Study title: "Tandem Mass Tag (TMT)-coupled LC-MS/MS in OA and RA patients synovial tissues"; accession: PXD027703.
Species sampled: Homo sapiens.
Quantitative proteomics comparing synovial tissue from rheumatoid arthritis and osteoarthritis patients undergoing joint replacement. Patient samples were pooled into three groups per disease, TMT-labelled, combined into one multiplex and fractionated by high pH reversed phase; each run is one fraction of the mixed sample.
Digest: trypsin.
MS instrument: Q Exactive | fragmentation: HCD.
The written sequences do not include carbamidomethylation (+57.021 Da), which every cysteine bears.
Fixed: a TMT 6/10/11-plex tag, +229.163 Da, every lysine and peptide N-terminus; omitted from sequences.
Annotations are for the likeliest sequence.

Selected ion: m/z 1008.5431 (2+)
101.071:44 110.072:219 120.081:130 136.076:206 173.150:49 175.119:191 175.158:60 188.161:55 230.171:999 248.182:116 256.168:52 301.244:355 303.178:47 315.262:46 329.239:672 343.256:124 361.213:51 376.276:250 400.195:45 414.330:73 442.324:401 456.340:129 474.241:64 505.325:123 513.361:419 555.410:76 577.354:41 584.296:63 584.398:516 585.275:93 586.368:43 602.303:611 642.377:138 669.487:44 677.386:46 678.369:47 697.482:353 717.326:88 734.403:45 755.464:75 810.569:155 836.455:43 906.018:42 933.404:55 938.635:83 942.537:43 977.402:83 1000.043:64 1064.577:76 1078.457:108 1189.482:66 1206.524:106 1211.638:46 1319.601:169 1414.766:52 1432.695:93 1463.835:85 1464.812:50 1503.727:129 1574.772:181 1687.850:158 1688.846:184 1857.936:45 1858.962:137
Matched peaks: 175.12 = y1, 303.18 = y2, 474.24 = y4, 602.30 = y5, 717.33 = y6, 977.40 = y8, 1078.46 = y9, 1206.52 = y10, 1319.60 = y11, 1432.70 = y12, 1503.73 = y13, 1574.77 = y14, 1687.85 = y15, 329.24 = b1, 442.32 = b2, 513.36 = b3, 584.40 = b4, 697.48 = b5, 810.57 = b6, 938.64 = b7, 400.20 = y3-NH3, 585.28 = y5-NH3, 1189.48 = y10-NH3, 301.24 = a1, 414.33 = a2, 669.49 = a5, 1000.04 = p-NH3++, 256.17 = int. IAA, 101.07 = imm. Q, 230.17 = cleaved tag, 1688.85 = y15 iso1
Proposed peptides:
1) VIAALLQTMEDQGNQR (99%)
Mods: only the fixed ones | Formula: C82[13C]4H147N24[15N]O28S | Calculated mass: 2015.0673 Da | Backbone bonds with an ion: 13 of 15 | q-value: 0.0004 | Source protein: Importin-5 (IPO5, O00410) | Protein's organism: Homo sapiens